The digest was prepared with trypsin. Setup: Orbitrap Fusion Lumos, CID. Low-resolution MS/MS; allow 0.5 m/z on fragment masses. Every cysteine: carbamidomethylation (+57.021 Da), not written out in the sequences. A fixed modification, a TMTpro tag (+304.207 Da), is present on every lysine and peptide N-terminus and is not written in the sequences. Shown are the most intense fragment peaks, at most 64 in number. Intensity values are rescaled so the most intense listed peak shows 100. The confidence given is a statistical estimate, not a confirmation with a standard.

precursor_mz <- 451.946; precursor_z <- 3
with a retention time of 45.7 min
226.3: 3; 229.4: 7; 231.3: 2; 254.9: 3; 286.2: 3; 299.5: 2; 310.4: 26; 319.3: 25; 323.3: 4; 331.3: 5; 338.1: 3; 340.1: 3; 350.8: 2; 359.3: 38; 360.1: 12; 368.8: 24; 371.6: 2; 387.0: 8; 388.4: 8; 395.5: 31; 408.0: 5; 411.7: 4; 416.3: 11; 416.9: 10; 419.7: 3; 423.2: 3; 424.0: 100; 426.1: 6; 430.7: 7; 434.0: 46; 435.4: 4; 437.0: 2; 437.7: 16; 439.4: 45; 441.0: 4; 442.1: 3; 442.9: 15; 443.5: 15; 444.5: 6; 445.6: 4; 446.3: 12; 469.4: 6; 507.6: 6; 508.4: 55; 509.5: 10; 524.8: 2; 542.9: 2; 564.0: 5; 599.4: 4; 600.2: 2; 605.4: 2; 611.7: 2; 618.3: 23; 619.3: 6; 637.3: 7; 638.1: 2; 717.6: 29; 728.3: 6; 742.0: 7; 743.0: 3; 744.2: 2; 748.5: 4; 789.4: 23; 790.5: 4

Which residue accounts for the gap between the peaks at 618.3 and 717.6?
The residue mass of valine (V) is 99.1, which matches the gap of 99.3.

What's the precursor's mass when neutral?
The calculation (m/z − 1.00728) × 3 returns 1352.816 Da.

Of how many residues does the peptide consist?
Length: 7 residues.

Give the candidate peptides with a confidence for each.
EAIVEGK 0.90

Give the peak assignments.
319.3  y3^2
359.3  b4^2
368.8  y4^2
416.3  y5-18^2
424.0  b5^2
434.0  b1
443.5  b6-18^2
446.3  precursor-18^3
508.4  y2
509.5  y2 isotope
618.3  b3
637.3  y3
717.6  b4

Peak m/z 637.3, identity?
At m/z 637.3 the ion is y3, which denotes the last 3 residues (EGK), charge 1+.